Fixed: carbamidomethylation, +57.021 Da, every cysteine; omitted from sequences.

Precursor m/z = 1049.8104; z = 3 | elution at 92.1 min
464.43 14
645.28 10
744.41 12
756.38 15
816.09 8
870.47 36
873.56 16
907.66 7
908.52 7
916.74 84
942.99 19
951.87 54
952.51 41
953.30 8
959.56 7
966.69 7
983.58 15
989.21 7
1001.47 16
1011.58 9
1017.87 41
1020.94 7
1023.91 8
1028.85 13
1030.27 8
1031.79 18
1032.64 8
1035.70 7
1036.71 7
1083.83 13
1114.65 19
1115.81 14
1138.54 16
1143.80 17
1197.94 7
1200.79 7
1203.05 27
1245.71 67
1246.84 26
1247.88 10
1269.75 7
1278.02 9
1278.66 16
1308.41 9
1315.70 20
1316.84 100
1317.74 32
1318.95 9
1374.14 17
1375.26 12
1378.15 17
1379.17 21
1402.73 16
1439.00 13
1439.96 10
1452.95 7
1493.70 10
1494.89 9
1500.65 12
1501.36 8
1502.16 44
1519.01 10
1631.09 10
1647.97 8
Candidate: LTEDEVEK(+42.01)LM(+15.99)AGQEDSNGCINYEAFVK, moderate
Explained peaks: 464.43 [y4], 756.38 [y6], 870.47 [y7], 983.58 [y8], 1143.80 [y9], 1200.79 [y10], 951.87 [y17++], 1402.73 [y24++], 1278.02 [b22++], 1378.15 [b24++], 1501.36 [b26++], 966.69 [y8-NH3], 908.52 [b16-H2O++]

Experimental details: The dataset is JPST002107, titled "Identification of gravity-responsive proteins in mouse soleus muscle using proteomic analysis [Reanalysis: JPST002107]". Origin (species): Mus musculus. Sample conditions: strain: C57BL/6J; material: soleus muscle; treatment: hypergravity. For digestion, trypsin was used. Measured on LTQ Orbitrap Elite. Fragment tolerance: 0.5 m/z.